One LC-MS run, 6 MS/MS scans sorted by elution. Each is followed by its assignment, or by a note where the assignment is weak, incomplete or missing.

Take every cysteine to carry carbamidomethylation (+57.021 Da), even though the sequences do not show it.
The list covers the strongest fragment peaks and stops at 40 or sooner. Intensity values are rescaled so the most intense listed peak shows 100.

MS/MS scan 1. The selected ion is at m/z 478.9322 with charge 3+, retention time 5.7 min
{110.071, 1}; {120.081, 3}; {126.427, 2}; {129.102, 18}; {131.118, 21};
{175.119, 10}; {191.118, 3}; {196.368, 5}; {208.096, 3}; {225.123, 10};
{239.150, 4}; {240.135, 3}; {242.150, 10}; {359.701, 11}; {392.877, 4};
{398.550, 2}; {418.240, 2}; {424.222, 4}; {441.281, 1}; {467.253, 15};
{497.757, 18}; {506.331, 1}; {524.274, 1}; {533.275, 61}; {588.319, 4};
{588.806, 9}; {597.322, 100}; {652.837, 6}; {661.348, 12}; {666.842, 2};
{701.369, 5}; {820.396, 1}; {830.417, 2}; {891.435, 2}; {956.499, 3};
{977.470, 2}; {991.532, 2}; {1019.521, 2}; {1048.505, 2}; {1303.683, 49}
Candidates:
1. LQKAFESGRGSVR, very strong
Molecular formula: C61H103N21O19; Share of listed intensity explained: 77%
Peaks accounted for: 175.119 (y1), 418.240 (y4), 359.701 (y7^2+), 424.222 (y8^2+), 497.757 (y9^2+), 533.275 (y10^2+), 597.322 (y11^2+), 398.550 (y11^3+), 661.348 (y12^2+), 242.150 (b2), 441.281 (b4), 701.369 (y7-NH3), 830.417 (y8-NH3), 977.470 (y9-NH3), 524.274 (y10-H2O^2+), 588.319 (y11-H2O^2+), 588.806 (y11-NH3^2+), 1303.683 (y12-H2O), 652.837 (y12-NH3^2+), 225.123 (b2-NH3), 120.081 (imm F)

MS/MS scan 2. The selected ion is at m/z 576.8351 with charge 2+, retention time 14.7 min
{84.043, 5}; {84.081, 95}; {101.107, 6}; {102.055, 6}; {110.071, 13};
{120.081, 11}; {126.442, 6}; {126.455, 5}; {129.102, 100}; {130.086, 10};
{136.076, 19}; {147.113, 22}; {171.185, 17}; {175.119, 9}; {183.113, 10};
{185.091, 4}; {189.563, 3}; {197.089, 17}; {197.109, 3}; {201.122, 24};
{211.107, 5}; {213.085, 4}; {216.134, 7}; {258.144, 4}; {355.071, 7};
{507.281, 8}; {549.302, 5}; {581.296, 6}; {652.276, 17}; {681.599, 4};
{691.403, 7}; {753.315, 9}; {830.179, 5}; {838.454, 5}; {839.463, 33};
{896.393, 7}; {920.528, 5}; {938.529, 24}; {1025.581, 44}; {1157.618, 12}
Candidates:
1. KSVFLAGTTTK, strong
Molecular formula: C52H89N13O16; Share of listed intensity explained: 45%
Peaks accounted for: 147.113 (y1), 507.281 (y5), 691.403 (y7), 838.454 (y8), 216.134 (b2), 129.102 (y1-H2O), 130.086 (y1-NH3), 101.107 (a1), 84.081 (imm K-NH3), 120.081 (imm F)

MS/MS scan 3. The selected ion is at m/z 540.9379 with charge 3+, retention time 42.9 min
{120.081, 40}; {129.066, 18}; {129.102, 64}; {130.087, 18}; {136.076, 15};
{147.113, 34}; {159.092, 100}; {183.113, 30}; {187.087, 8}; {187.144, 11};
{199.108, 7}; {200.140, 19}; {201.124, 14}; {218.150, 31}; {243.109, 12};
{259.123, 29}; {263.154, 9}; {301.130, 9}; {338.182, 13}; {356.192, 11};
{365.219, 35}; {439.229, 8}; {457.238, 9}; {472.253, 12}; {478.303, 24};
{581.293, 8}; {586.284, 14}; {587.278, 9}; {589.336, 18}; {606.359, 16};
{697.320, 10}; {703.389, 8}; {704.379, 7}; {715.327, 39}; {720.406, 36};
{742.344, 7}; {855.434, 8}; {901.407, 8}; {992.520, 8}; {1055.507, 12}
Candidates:
1. GAAKEEEWNQLFAK, very strong
Molecular formula: C73H109N19O23; Share of listed intensity explained: 78%
Peaks accounted for: 147.113 (y1), 218.150 (y2), 365.219 (y3), 183.113 (y3^2+), 478.303 (y4), 606.359 (y5), 720.406 (y6), 129.066 (b2), 457.238 (b5), 586.284 (b6), 715.327 (b7), 901.407 (b8), 129.102 (y1-H2O), 130.087 (y1-NH3), 200.140 (y2-H2O), 201.124 (y2-NH3), 589.336 (y5-NH3), 439.229 (b5-H2O), 697.320 (b7-H2O), 243.109 (int NQ), 301.130 (int WN), 356.192 (int NQL), 120.081 (imm F), 159.092 (imm W)

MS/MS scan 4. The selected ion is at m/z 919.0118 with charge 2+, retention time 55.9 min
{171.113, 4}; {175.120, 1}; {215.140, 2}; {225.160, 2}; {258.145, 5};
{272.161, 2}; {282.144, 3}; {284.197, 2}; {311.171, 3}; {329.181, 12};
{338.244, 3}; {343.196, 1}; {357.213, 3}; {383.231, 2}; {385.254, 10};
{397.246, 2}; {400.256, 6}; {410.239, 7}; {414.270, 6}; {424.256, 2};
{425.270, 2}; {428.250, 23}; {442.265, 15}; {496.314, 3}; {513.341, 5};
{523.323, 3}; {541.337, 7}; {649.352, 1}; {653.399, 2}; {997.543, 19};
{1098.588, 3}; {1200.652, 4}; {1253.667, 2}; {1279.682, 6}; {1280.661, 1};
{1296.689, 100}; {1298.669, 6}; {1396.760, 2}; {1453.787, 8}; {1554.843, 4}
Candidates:
1. VAITGVPTTPSSNGAVPLR, strong
Molecular formula: C80H137N23O26; Share of listed intensity explained: 64%
Peaks accounted for: 175.120 (y1), 385.254 (y3), 997.543 (y10), 1098.588 (y11), 1296.689 (y13), 171.113 (b2), 284.197 (b3), 442.265 (b5), 541.337 (b6), 424.256 (b5-H2O), 523.323 (b6-H2O), 414.270 (a5), 513.341 (a6), 215.140 (int IT), 258.145 (int TGV), 272.161 (int ITG), 343.196 (int AITG)

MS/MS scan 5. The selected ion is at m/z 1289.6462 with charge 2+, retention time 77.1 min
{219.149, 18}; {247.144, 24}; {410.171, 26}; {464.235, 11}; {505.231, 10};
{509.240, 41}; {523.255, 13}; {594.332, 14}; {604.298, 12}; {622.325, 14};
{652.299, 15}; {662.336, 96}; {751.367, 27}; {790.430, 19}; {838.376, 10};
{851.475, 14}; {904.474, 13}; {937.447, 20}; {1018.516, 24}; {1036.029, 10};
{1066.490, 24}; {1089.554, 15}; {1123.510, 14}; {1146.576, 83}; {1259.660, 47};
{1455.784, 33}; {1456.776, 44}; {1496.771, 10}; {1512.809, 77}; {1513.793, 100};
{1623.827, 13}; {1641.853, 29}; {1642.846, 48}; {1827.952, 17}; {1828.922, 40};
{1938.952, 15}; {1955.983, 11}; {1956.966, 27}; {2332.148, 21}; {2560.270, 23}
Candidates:
1. VFFDIEWEGPVLGANNKPTSETK, very strong
Molecular formula: C118H176N28O37; Share of listed intensity explained: 77%
Peaks accounted for: 464.235 (y4), 662.336 (y6), 790.430 (y7), 904.474 (y8), 1018.516 (y9), 1089.554 (y10), 1146.576 (y11), 1259.660 (y12), 1455.784 (y14), 1512.809 (y15), 1641.853 (y16), 1956.966 (y18), 2332.148 (y21), 247.144 (b2), 509.240 (b4), 622.325 (b5), 751.367 (b6), 937.447 (b7), 1066.490 (b8), 1123.510 (b9), 1623.827 (y16-H2O), 1938.952 (y18-H2O), 219.149 (a2), 594.332 (a5), 410.171 (int FFD), 505.231 (int FDIE), 523.255 (int FFDI), 1456.776 (y14 isotope), 1642.846 (y16 isotope)

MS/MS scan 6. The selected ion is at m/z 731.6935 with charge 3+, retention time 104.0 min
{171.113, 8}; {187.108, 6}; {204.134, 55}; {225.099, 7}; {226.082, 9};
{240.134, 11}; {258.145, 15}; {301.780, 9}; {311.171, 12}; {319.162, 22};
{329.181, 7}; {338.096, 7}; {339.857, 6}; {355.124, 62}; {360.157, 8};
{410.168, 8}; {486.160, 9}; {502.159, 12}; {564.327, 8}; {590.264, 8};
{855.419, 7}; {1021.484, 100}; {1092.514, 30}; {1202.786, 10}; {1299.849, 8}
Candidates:
1. (-17.03)-QNEMLDISHHVM(+15.99)TLLLDGK, weak
2. (-17.03)-QNEM(+15.99)LDISHHVMTLLLDGK, very weak
Peaks accounted for (top candidate): 204.134 (y2), 319.162 (y3), 226.082 (b2), 355.124 (b3), 486.160 (b4), 187.108 (y2-NH3), 338.096 (b3-NH3), 360.157 (int MLD)

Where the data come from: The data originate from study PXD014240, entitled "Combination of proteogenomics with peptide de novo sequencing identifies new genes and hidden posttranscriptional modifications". Species sampled: Sordaria macrospora. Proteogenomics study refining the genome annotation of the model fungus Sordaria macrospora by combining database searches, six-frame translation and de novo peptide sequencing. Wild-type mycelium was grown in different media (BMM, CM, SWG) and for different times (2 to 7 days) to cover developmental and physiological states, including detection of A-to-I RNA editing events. Experimental condition: strain: R19027 (wild type); genotype: wild type; genome: PRJNA391581; material: mycelium; time: 7 days; medium: BMM liquid medium; method: trypsin digestion, pH 8. Proteolysis: trypsin.